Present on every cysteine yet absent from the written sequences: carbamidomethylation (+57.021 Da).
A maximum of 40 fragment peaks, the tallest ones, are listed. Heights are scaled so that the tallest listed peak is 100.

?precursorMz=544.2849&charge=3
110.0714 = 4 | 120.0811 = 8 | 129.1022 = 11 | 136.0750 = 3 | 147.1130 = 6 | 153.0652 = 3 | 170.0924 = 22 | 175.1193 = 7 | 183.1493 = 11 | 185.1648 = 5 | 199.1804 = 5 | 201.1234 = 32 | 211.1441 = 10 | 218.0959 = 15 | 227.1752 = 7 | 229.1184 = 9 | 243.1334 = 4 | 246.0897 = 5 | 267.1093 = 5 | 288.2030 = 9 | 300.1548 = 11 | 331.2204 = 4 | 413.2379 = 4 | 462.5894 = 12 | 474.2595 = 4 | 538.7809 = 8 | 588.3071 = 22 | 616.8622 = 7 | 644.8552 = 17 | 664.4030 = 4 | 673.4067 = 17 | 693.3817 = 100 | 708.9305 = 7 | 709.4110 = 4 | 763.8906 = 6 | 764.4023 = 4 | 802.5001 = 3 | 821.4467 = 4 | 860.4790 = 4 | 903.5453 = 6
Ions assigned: 175.12 -> y1; 331.22 -> y2; 474.26 -> y8^2; 538.78 -> y9^2; 588.31 -> y10^2; 644.86 -> y11^2; 693.38 -> y12^2; 462.59 -> y12^3; 246.09 -> b2; 218.10 -> a2; 183.15 -> internal PL-CO; 201.12 -> internal VE-CO; 211.14 -> internal PL; 229.12 -> internal VE
Top candidate: NMPLVETIAAMERR, 99%
Modified residues: none | Monoisotopic mass: 1629.8331 Da | Precursor error: -0.1 ppm | Matched intensity: 60% | Bonds covered: 7 of 13 | Order taken from the database: N1-M2, T7-E12

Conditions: Experimental condition: run type: standard. Fragmentation was done with HCD. No biological sample was used; the peptides were synthesised.